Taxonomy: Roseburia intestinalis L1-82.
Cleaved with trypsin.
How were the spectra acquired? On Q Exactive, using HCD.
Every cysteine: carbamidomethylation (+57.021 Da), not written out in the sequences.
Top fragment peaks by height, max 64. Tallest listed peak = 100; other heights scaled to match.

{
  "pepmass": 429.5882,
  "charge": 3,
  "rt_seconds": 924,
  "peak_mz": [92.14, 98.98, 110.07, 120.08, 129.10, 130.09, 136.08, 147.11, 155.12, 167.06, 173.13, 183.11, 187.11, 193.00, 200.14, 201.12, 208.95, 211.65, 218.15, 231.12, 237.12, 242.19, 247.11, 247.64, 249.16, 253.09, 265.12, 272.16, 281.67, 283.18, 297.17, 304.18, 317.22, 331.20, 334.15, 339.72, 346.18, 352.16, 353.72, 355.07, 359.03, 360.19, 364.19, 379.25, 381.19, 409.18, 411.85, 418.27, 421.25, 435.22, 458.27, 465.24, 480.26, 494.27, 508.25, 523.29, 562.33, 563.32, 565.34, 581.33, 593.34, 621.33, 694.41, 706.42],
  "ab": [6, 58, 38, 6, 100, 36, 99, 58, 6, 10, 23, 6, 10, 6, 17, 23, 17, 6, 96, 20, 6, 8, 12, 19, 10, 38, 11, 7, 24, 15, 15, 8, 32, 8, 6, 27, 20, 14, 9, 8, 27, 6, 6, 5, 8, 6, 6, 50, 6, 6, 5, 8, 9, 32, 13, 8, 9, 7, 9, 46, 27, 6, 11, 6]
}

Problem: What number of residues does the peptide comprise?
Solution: Residue count: 11.

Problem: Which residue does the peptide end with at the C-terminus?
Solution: Lysine [K].

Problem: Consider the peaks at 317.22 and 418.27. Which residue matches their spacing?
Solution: Between the peaks lies a gap of 101.05, matching threonine (T), for which the residue mass is 101.05.

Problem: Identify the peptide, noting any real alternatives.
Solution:
  IKHDVLYTVAK, probability 99%

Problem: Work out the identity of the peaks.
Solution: 110.07 imm. H, 129.10 y1-H2O, 130.09 y1-NH3, 136.08 imm. Y, 147.11 y1, 200.14 y2-H2O, 201.12 y2-NH3, 218.15 y2, 237.12 YT-CO internal, 242.19 b2, 247.11 YT-H2O internal, 247.64 b4 2+, 253.09 HD internal, 265.12 YT internal, 272.16 TVA internal, 297.17 b5 2+, 317.22 y3, 346.18 YTV-H2O internal, 352.16 HDV internal, 353.72 b6 2+, 364.19 YTV internal, 379.25 b3, 381.19 KHD internal, 418.27 y4, 435.22 YTVA internal, 465.24 HDVL internal, 480.26 KHDV internal, 494.27 b4, 523.29 y9 2+, 563.32 y5-H2O, 565.34 a5, 581.33 y5, 593.34 b5, 694.41 y6, 706.42 b6

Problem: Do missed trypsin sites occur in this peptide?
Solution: 1, located after K2.